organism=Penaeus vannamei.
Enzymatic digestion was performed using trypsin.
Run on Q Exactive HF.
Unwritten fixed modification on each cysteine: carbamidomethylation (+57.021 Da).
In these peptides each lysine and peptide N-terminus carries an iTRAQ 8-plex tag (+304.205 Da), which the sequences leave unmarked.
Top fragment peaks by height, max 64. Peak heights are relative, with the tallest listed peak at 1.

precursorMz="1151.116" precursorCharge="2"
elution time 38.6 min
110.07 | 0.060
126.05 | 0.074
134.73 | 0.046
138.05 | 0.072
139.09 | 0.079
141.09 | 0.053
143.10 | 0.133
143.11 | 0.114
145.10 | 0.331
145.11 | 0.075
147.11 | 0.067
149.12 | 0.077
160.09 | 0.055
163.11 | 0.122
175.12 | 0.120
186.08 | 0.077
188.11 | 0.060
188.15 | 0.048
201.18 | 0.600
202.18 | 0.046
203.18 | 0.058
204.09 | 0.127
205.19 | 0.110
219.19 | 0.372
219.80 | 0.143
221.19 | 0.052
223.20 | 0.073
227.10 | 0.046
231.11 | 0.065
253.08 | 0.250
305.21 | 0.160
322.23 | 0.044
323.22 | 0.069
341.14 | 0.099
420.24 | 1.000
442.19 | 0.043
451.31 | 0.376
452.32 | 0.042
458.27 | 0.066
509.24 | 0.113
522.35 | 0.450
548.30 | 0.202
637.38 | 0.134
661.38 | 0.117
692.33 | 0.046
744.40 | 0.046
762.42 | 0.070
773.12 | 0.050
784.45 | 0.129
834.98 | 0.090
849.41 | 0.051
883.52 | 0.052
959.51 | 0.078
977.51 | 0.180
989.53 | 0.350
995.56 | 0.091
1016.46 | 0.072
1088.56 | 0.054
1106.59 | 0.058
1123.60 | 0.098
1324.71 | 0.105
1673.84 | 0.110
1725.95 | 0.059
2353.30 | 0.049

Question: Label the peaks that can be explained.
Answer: [(451.31, "y1 +K"), (522.35, "y2 +A"), (637.38, "y3 +D"), (784.45, "y4 +F"), (883.52, "y5 +V"), (1324.71, "y9"), (420.24, "b1 +N[Deamidated]"), (548.30, "b2 +Q"), (661.38, "b3 +L"), (762.42, "b4 +T"), (977.51, "b6 +TN"), (744.40, "b4-18"), (959.51, "b6-18"), (341.14, "int. NPE"), (442.19, "int. TNPE")]

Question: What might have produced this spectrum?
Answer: N[Deamidated]QLTTNPENTVFDAK - 99%

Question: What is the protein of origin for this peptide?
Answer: Bip (C7M84_015661, A0A423SQ51), residues 97 to 111 (shared; other genes: 2).